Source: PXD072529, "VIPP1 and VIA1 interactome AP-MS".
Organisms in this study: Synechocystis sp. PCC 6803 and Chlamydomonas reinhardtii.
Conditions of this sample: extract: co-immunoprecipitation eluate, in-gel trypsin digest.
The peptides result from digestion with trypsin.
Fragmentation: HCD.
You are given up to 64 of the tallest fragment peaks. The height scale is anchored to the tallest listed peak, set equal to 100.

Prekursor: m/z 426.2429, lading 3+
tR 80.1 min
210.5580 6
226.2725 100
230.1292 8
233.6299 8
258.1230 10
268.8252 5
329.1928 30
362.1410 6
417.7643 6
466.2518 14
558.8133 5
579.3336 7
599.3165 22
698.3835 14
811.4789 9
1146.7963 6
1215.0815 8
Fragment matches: 233.6299: y(4)^2, 258.1230: b(2)-H2O, 329.1928: y(3), 466.2518: y(4), 579.3336: y(5), 599.3165: b(5), 698.3835: b(6), 811.4789: b(7)
Suggested sequence: QFIID[Dehydrated]VLHPGR
Match confidence: very low, 35%
Neutral mass: 1275.707 Da